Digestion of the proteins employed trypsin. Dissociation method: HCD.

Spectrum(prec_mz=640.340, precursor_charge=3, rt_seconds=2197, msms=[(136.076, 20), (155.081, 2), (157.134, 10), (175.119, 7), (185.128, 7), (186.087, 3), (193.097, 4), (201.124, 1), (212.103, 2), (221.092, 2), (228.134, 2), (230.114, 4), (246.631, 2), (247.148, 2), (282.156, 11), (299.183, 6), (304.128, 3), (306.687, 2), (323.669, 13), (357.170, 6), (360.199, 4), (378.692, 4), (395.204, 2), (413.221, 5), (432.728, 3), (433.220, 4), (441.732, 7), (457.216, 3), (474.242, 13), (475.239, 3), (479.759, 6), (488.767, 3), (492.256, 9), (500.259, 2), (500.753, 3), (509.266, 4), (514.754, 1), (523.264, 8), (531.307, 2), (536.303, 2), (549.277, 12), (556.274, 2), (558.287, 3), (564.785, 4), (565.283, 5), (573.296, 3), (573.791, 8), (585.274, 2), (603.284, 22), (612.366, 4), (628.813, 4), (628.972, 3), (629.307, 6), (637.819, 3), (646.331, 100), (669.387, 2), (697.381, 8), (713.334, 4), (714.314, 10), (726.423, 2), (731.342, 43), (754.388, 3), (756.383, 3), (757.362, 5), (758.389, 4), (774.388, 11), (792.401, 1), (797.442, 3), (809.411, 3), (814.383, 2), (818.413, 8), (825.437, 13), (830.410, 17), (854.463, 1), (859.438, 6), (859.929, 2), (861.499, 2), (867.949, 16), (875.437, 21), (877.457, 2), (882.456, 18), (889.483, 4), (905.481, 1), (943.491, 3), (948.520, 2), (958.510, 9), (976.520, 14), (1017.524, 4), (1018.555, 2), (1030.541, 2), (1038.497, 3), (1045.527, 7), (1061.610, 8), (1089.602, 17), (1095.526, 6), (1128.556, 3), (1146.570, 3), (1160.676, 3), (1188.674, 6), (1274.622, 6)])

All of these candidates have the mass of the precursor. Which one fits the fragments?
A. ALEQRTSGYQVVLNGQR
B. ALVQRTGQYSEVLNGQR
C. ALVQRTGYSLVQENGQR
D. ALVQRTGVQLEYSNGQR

The answer is C. b and y ions that find a matching peak: 5 for A, 8 for B, 17 for C and 8 for D.

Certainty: 99%
Fragment ions: 136.076 immonium Y | 157.134 a2 | 175.119 y1 | 185.128 b2 | 357.170 y6-18^2 | 360.199 y3 | 457.216 y4-17 | 474.242 y4 | 479.759 b9-18^2 | 488.767 b9^2 | 536.303 b10-18^2 | 585.274 y5-18 | 603.284 y5 | 713.334 y6-18 | 714.314 y6-17 | 726.423 b7 | 731.342 y6 | 754.388 y13^2 | 809.411 y14-18^2 | 818.413 y14^2 | 830.410 y7 | 859.438 y15-17^2 | 861.499 a8 | 867.949 y15^2 | 889.483 b8 | 943.491 y8 | 948.520 a9 | 958.510 b9-18 | 976.520 b9 | 1061.610 a10 | 1089.602 b10 | 1160.676 a11 | 1188.674 b11